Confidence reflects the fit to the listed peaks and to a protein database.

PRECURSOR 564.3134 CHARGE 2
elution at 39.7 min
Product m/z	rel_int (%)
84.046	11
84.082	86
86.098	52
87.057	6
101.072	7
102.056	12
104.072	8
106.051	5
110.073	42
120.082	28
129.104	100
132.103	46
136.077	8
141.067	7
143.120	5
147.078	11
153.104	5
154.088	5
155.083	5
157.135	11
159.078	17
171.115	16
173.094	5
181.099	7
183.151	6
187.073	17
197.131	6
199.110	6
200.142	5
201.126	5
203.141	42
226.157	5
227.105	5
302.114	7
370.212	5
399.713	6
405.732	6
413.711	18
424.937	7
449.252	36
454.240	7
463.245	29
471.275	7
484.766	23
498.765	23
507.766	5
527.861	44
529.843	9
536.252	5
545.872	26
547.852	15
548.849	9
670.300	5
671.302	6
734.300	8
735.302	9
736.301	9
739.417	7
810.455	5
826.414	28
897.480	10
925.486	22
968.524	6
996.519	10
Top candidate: GEKRPEEVAL (near certain)
Mods: none
Precursor mass error: +12.4 ppm
Bond coverage: 5 of 9
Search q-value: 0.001
Protein: Mitochondrial potassium channel (CCDC51, Q96ER9)
Fragment annotation: 84.05 [immonium E-H2O]; 84.08 [immonium K-NH3]; 86.10 [immonium L/I]; 102.06 [immonium E]; 132.10 [y1]; 159.08 [a2]; 187.07 [b2]; 203.14 [y2]; 413.71 [b7 2+]; 463.25 [b8 2+]; 471.28 [b4]; 498.77 [b9 2+]; 826.41 [b7]; 897.48 [a8]; 925.49 [b8]; 968.52 [a9]; 996.52 [b9]

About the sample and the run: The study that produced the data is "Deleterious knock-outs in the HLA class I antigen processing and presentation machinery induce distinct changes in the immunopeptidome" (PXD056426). Organism: Homo sapiens. The study examines how knocking out single genes of the HLA class I antigen processing and presentation machinery (B2M, TAP1, TAP2, TAPBP, IRF2, PDIA3, ERAP1, GANAB, SPPL3, CANX, CALR) in isogenic HAP1 cells changes the presented immunopeptidome compared with wild type cells. Three biological replicates per clone were immunoprecipitated for HLA-I peptides and measured by DDA and DIA, alongside shotgun proteomics. HLA-I complexes immunoprecipitated with cross-linked W6/32 antibody from 10^8 cells, C18 desalting, iRT spike-in; Easy-nLC 1200 with 450 mm C18 column, 120 min gradient, Q Exactive HF-X, DDA Top20 and DIA. Conditions of this sample: strain: HAP1; material: cultured cells; extract: HLA class I immunopeptides (W6/32 immunoprecipitation). No protease was added before measurement. MS/MS fragmentation: HCD.